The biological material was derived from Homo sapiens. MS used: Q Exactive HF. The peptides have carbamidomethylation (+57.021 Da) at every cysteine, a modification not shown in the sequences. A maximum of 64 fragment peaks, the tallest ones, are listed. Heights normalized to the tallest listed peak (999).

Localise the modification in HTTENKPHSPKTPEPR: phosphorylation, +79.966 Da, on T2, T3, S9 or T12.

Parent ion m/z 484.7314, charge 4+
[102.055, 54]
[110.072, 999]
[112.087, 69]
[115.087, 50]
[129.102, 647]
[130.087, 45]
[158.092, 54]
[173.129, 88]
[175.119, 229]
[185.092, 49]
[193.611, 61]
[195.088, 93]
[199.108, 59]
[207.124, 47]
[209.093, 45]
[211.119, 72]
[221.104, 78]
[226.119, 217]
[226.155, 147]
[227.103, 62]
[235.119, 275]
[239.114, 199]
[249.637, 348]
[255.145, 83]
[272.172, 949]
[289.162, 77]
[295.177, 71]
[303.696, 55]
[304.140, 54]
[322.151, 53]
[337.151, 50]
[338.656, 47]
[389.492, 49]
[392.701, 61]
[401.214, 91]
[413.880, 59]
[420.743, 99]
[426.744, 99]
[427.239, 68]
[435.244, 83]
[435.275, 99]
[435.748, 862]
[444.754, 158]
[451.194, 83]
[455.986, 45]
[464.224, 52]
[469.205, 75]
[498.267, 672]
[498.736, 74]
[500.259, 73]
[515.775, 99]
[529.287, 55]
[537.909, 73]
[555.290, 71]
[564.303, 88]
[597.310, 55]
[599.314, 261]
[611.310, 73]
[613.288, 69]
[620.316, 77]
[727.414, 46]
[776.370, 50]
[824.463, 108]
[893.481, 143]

There is a fit between y5 at 599.314, y6 at 727.414 and y7 at 824.463 and S9, and none between y5 at 599.314, y6 at 727.414 and y7 at 824.463 and T12. Compatible with b4 at 469.205 and y10(2+) at 613.288: S9. Not compatible: T3. Compatible with b2 at 239.114, b4 at 469.205 and y10(2+) at 613.288: S9. Not compatible: T2. S9 is the site: HTTENKPHS(+79.97)PKTPEPR.

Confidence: 99%
Ions assigned:
- 175.119: y1
- 272.172: y2
- 401.214: y3
- 498.267: y4
- 249.637: y4(2+)
- 599.314: y5
- 727.414: y6
- 824.463: y7
- 613.288: y10(2+)
- 239.114: b2
- 469.205: b4
- 158.092: y1-NH3
- 255.145: y2-NH3
- 893.481: y8-H3PO4
- 515.775: y9-H3PO4(2+)
- 564.303: y10-H3PO4(2+)
- 221.104: b2-H2O
- 322.151: b3-H2O
- 451.194: b4-H2O
- 464.224: b8-H2O(2+)
- 620.316: b11-H3PO4(2+)
- 211.119: a2
- 199.108: internal-TP
- 207.124: internal-PH-CO
- 209.093: internal-PE-H2O
- 226.155: internal-KP
- 227.103: internal-PE
- 235.119: internal-PH
- 102.055: immonium E
- 110.072: immonium H
- 112.087: immonium R-NH3